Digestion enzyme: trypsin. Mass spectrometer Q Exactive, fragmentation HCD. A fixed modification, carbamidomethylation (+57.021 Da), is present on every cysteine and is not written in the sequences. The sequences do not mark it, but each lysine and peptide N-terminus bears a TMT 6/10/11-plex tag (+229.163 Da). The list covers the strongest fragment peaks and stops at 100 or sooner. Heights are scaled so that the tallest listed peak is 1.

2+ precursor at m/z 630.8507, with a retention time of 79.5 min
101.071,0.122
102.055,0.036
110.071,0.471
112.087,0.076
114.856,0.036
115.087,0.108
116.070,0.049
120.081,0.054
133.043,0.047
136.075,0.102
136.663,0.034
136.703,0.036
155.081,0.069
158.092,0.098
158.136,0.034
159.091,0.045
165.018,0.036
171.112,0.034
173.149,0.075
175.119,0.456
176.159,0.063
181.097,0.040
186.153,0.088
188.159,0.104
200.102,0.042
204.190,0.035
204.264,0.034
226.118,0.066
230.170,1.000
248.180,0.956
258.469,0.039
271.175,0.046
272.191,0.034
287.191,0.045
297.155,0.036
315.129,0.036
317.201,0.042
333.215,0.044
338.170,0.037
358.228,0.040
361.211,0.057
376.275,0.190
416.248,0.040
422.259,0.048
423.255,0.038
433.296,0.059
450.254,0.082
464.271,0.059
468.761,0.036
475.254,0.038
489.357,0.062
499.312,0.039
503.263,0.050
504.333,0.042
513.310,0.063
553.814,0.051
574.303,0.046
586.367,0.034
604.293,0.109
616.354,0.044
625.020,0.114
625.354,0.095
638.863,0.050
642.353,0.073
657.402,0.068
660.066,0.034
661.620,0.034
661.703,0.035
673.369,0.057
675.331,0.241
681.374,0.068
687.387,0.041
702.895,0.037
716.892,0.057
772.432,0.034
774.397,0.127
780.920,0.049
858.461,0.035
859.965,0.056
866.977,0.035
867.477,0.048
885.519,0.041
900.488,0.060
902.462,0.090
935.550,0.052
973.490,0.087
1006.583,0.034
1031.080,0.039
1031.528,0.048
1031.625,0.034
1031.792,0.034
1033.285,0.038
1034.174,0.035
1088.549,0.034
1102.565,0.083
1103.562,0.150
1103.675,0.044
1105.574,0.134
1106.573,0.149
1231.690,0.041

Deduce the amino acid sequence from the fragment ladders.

From precursor m/z 630.8507 and charge 2+, the neutral mass comes to 1259.687 Da.

Start at 19.018 (water plus a proton) and follow the y series from the C-terminus:
y1 175.119: +156.101 = R
y? 586.367: +411.248 = residues not identified by this step
y? 657.402: +71.035 = A
y? 900.488: +243.086 = perhaps D + Q, or E + N, or G + W (order unknown)
The gap from the last y ion to the whole peptide (MH+) is 360.21, which corresponds to M with the terminal +229.16

Start at 1.007 (a proton) and follow the b series from the N-terminus:
b1 361.211: +360.204 = M with the terminal +229.16
b2 475.254: +114.043 = N
b3 604.293: +129.039 = E
b4 675.331: +71.038 = A
b5 774.397: +99.066 = V
b6 902.462: +128.065 = Q
b7 973.490: +71.028 = A
What is left from the last b ion to MH+ less water: 269.19 = perhaps L/I + R (order unknown)

Given the precursor mass, the b ion at 973.490 and the y ion at 175.119 break bonds that are 113.09 apart: L/I

Assigned peptide MNEAVQALR, theoretical mass 1259.686 Da. The ladders do not distinguish L from I.

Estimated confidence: 0.99
Peak assignments: y1 (175.119), y5 (586.367), y6 (657.402), y8 (900.488), b1 (361.211), b2 (475.254), b3 (604.293), b4 (675.331), b5 (774.397), b6 (902.462), b7 (973.490), y1-NH3 (158.092), y2-NH3 (271.175), a1 (333.215), imm Q (101.071), imm E (102.055), imm R-NH3 (112.087), whole tag (230.170)